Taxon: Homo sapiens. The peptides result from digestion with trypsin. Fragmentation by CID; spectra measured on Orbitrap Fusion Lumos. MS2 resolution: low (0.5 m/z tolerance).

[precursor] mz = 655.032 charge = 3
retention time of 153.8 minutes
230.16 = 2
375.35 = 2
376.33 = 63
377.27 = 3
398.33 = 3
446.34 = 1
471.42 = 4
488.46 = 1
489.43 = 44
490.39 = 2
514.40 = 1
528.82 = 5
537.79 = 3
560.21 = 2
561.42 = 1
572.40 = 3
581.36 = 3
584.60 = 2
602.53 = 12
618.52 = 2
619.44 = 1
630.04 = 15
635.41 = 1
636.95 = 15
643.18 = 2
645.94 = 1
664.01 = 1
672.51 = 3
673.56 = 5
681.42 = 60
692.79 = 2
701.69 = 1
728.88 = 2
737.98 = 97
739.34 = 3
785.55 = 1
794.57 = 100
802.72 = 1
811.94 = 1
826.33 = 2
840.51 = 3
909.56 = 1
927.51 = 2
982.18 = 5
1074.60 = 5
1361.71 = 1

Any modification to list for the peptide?
Yes, the peptide is modified: a TMT 6/10/11-plex tag on the N-terminus and a TMT 6/10/11-plex tag on K14.

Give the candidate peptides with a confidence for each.
(+229.16)-PAPDETSFSEALLK(+229.16) (prob. 0.99)

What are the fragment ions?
{"376.33": "y1", "489.43": "y2", "602.53": "y3", "673.56": "y4", "398.33": "b2", "739.34": "b5", "840.51": "b6", "927.51": "b7", "1074.60": "b8", "537.79": "b8++", "581.36": "b9++", "1361.71": "b11", "681.42": "b11++", "737.98": "b12++", "794.57": "b13++", "471.42": "y2-H2O", "584.60": "y3-H2O", "528.82": "b8-H2O++", "572.40": "b9-H2O++", "636.95": "b10-H2O++", "672.51": "b11-H2O++", "728.88": "b12-H2O++", "377.27": "y1 isotope", "490.39": "y2 isotope"}

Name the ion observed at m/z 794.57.
The annotation at m/z 794.57 is b13++, which stands for the first 13 residues (PAPDETSFSEALL), charge 2+.

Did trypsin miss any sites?
Zero missed sites.

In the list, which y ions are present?
y1, y2, y3 and y4.

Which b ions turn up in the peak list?
b2, b5, b6, b7, b8, b9, b11, b12 and b13.